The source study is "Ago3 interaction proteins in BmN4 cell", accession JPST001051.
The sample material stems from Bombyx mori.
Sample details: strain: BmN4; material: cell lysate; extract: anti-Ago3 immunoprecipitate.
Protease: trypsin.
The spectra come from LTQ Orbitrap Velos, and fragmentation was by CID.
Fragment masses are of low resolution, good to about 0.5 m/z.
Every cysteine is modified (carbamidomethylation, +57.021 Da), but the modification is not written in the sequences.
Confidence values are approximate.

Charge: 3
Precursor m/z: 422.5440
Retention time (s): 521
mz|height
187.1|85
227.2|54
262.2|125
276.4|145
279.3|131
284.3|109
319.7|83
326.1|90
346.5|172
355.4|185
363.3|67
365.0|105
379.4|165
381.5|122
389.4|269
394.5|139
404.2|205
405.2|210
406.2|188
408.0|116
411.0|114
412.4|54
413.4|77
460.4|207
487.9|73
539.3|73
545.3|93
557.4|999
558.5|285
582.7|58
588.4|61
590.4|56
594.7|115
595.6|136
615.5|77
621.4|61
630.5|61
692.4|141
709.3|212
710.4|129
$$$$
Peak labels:
276.4	y2 +EK
389.4	y3 +L
460.4	y4 +A
557.4	y5 +P
279.3	y5^2
709.3	b6
355.4	b6^2
404.2	b7^2 +P
539.3	y5-H2O
558.5	y5 M+1
710.4	b6 M+1
Top candidate: DHLDNNPALEK 98%
Formula: C53H84N16O20
Monoisotopic mass: 1264.6048 Da
Bond coverage: 4 of 10
Neutral mass: 1264.610 Da